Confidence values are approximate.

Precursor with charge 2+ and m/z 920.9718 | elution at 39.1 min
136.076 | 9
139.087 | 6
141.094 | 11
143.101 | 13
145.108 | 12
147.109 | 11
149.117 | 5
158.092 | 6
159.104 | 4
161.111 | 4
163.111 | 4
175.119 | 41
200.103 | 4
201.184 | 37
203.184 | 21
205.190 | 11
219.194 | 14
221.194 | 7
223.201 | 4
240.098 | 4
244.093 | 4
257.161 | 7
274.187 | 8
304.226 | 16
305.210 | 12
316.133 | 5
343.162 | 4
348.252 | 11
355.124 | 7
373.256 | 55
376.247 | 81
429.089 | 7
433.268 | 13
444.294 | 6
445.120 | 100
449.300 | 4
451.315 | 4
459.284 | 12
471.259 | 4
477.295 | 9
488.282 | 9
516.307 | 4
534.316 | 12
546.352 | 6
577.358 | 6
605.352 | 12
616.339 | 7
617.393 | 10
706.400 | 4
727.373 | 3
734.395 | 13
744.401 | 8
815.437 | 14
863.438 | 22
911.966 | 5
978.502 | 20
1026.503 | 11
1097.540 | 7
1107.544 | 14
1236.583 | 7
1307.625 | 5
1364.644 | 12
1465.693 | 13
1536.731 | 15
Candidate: [iTRAQ8plex]-ATGAEEYAQQDVVR, secure, 99%
Mods: an iTRAQ 8-plex tag on the N-terminus
Share of listed intensity explained: 57%
Bonds covered: 13 of 13
Measured neutral mass: 1839.929 Da
Labelled peaks: 136.08 -> imm. Y | 158.09 -> y1-NH3 | 175.12 -> y1 | 200.10 -> internal AQ | 244.09 -> internal QD | 257.16 -> y2-NH3 | 274.19 -> y2 | 305.21 -> whole tag | 343.16 -> internal QDV | 348.25 -> a1 | 373.26 -> y3 | 376.25 -> b1 | 449.30 -> a2 | 459.28 -> b2-H2O | 471.26 -> y4-NH3 | 477.30 -> b2 | 488.28 -> y4 | 516.31 -> b3-H2O | 534.32 -> b3 | 577.36 -> a4 | 605.35 -> b4 | 616.34 -> y5 | 706.40 -> a5 | 727.37 -> y6-NH3 | 734.40 -> b5 | 744.40 -> y6 | 815.44 -> y7 | 863.44 -> b6 | 911.97 -> parent-H2O++ | 978.50 -> y8 | 1026.50 -> b7 | 1097.54 -> b8 | 1107.54 -> y9 | 1236.58 -> y10 | 1307.63 -> y11 | 1364.64 -> y12 | 1465.69 -> y13

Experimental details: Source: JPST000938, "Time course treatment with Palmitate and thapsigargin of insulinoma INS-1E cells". The sample was taken from Rattus rattus. The proteins had been digested by trypsin. These are HCD spectra acquired on LTQ Orbitrap Velos.